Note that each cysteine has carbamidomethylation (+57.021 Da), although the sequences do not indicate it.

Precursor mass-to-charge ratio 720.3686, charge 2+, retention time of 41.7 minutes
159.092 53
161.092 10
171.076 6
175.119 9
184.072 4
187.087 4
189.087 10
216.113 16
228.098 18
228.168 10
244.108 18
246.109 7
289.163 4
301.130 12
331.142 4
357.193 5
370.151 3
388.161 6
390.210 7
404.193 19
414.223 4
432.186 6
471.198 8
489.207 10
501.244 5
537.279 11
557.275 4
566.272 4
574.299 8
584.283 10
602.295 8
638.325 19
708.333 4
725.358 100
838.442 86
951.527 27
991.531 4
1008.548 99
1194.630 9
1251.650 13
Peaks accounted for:
  175.119 y1
  289.163 y2
  390.210 y3
  537.279 y4
  638.325 y5
  725.358 y6
  838.442 y7
  951.527 y8
  1008.548 y9
  1194.630 y10
  1251.650 y11
  189.087 b2
  246.109 b3
  432.186 b4
  489.207 b5
  602.295 b6
  708.333 y6-NH3
  171.076 b2-H2O
  228.098 b3-H2O
  471.198 b5-H2O
  584.283 b6-H2O
  161.092 a2
  404.193 a4
  574.299 a6
  216.113 GW-CO internal
  244.108 GW internal
  301.130 GWG internal
  331.142 SGW internal
  357.193 WGL internal
  388.161 SGWG internal
  159.092 immonium W
Likeliest peptide: TSGWGLISTFTNR, 99%
PTMs: none
Formula: C64H98N18O20
Calculated mass: 1438.7205 Da
Protein's organism: Equus caballus
Observed mass: 1438.723 Da
Specificity: one end was not made by the enzyme
Residues whose order the peaks leave open: T1-S2

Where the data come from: Derived from Equus caballus. Conditions of this sample: material: seminal plasma. Proteins were subjected to digestion with trypsin. Run on Q Exactive HF, fragmented with HCD.